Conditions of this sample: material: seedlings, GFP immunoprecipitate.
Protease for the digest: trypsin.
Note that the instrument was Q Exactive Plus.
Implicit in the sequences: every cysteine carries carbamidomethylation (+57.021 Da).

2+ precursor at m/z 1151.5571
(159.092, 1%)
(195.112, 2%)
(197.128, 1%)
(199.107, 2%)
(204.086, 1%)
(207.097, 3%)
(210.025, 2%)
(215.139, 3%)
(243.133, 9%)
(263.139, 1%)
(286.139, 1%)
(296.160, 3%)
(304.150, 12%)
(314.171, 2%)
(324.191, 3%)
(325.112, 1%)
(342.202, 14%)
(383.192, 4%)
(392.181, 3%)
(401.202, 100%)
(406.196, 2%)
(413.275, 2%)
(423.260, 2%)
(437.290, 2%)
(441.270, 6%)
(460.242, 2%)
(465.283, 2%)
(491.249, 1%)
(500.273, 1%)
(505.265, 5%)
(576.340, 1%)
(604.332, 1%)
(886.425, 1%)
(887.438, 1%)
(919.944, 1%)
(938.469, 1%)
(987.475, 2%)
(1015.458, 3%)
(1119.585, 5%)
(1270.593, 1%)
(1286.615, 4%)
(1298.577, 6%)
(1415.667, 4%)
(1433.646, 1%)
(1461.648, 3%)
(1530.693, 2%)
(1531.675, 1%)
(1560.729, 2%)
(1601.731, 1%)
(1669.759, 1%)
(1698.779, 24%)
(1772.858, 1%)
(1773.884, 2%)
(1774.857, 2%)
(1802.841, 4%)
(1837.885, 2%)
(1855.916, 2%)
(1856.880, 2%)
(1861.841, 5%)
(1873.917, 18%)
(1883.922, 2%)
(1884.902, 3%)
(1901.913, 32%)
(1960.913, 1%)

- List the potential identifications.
  ELVVYPADEPMRESWVPPTS (near certain)

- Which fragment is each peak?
  159.092 immonium W, 195.112 int PP, 197.128 int VP, 199.107 int PT, 207.097 y2, 215.139 a2, 243.133 b2, 263.139 int VY, 286.139 y3-H2O, 296.160 int PPT, 304.150 y3, 324.191 b3-H2O, 342.202 b3, 383.192 y4-H2O, 401.202 y4, 413.275 a4, 423.260 b4-H2O, 441.270 b4, 500.273 y5, 576.340 a5, 604.332 b5, 887.438 b8, 1286.615 y11, 1415.667 y12, 1530.693 y13, 1601.731 y14, 1698.779 y15, 1802.841 b15, 1861.841 y16, 1873.917 a16, 1884.902 b16-NH3, 1901.913 b16, 1960.913 y17

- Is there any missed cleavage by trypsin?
  1, after R12.

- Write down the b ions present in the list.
  b2, b3, b4, b5, b8, b15 and b16.

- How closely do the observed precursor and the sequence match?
  The error is +0.4 ppm, given a calculated m/z of 1151.5566.